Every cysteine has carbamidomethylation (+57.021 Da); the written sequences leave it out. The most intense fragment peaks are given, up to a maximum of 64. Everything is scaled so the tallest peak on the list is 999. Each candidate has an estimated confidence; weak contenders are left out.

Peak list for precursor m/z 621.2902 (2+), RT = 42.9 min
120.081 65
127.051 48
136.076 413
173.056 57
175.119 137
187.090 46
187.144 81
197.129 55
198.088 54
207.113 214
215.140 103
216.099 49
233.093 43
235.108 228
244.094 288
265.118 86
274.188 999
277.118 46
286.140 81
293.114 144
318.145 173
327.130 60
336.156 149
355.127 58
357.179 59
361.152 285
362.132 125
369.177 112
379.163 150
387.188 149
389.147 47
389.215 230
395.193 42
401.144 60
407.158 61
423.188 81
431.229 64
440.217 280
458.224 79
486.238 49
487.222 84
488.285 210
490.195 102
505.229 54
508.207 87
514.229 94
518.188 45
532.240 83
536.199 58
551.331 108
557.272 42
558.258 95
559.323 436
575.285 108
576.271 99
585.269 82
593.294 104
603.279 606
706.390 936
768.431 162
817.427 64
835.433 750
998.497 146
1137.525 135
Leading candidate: GDAYEFAVDVR 90%
Mods: none | Chemical formula: C55H80N14O19 | Precursor error: -5.3 ppm | Bond coverage: 9 of 10 | Protein: Heat shock protein beta-7 (HSPB7, Q9UBY9) | Location: 79-89 | Protein's organism: Homo sapiens | Order not fixed by the main ion series: G1-D2
Assignments: 274.188 (y2), 706.390 (y6), 835.433 (y7), 559.323 (y5), 136.076 (imm(Y)), 244.094 (b3), 389.215 (y3), 235.108 (int(AY)), 207.113 (int(AY-CO)), 488.285 (y4), 379.163 (a4), 998.497 (y8), 293.114 (int(YE)), 175.119 (y1), 508.207 (a5), 265.118 (int(YE-CO)), 286.140 (int(AVD)), 120.081 (imm(F)), 817.427 (y7-H2O), 407.158 (b4), 536.199 (b5), 173.056 (b2), 216.099 (a3), 389.147 (b4-H2O), 277.118 (int(EF)), 518.188 (b5-H2O)

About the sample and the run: Source organism: Homo sapiens. For these spectra the fragmentation method was HCD.